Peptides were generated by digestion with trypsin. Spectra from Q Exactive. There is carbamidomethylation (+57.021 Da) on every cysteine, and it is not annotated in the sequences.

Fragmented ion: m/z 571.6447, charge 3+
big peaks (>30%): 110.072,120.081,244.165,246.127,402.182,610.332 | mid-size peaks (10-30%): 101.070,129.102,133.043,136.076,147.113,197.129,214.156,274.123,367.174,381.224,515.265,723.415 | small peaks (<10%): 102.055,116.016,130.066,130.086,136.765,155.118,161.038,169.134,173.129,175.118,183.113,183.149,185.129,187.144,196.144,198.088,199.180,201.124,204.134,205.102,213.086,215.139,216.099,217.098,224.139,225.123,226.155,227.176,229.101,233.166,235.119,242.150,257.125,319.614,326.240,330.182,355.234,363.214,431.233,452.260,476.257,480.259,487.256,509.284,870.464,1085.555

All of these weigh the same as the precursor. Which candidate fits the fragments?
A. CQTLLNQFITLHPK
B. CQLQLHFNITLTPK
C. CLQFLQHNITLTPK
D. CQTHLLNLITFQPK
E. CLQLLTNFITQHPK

Selected: E, CLQLLTNFITQHPK. Matched b and y ions by option: 3 for A, 3 for B, 4 for C, 2 for D and 9 for E.

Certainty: 99%
Peak annotations: 101.070 -> immonium Q, 110.072 -> immonium H, 120.081 -> immonium F, 129.102 -> y1-H2O, 130.086 -> y1-NH3, 133.043 -> a1, 147.113 -> y1, 187.144 -> int LT-CO, 197.129 -> int LT-H2O, 198.088 -> int TN-H2O, 199.180 -> int LL-CO, 214.156 -> int LQ-CO, 215.139 -> int LT, 216.099 -> int TN, 226.155 -> y2-H2O, 227.176 -> int LL, 235.119 -> int HP, 242.150 -> int LQ, 244.165 -> y2, 246.127 -> a2, 274.123 -> b2, 355.234 -> int LQL, 363.214 -> y3-H2O, 367.174 -> int TQH, 381.224 -> y3, 402.182 -> b3, 480.259 -> int ITQH, 509.284 -> y4, 515.265 -> b4, 610.332 -> y5, 723.415 -> y6